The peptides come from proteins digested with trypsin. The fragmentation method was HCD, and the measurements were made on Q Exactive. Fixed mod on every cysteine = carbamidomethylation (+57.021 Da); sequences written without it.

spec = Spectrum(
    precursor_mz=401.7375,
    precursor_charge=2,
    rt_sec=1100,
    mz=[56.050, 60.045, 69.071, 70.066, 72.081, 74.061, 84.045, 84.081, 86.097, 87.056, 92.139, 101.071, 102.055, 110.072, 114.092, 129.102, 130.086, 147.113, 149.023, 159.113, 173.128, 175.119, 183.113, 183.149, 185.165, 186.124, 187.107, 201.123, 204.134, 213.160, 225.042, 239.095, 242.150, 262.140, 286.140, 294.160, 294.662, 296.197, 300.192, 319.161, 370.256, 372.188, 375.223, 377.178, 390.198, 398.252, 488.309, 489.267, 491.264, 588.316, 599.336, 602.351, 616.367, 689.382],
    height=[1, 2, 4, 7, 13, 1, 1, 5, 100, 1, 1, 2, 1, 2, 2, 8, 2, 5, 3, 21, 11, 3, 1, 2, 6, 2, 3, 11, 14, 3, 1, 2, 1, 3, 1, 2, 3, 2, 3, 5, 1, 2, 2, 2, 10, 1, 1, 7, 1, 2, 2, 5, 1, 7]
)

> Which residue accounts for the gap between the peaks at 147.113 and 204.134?
Between the peaks lies a gap of 57.021, matching glycine (G), for which the residue mass is 57.021.

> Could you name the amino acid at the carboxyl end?
That is lysine (K).

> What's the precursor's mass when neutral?
801.460 Da = 2 × (m/z − 1.00728).

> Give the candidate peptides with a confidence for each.
ISLVADGK
Estimated probability: 99%

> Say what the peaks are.
60.045 [S immonium], 72.081 [V immonium], 84.081 [K-NH3 immonium], 86.097 [L/I immonium], 129.102 [y1-H2O], 130.086 [y1-NH3], 147.113 [y1], 173.128 [a2], 183.113 [b2-H2O], 185.165 [LV-CO internal], 186.124 [y2-H2O], 187.107 [y2-NH3], 201.123 [b2], 204.134 [y2], 213.160 [LV internal], 286.140 [VAD internal], 296.197 [b3-H2O], 300.192 [SLV internal], 319.161 [y3], 372.188 [y4-H2O], 390.198 [y4], 489.267 [y5], 599.336 [b6], 602.351 [y6], 689.382 [y7]

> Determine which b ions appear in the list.
b2 and b6.

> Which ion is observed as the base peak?
m/z 86.097 = L/I immonium; the immonium ion of leucine or isoleucine.

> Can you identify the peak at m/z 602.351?
For m/z 602.351, the assignment is y6: the last 6 residues (LVADGK), charge 1+.

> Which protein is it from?
Fibronectin type III domain protein (ROSINTL182_07683, C7GCP5), residues 869 to 876 (not unique: other genes encoding it, 1).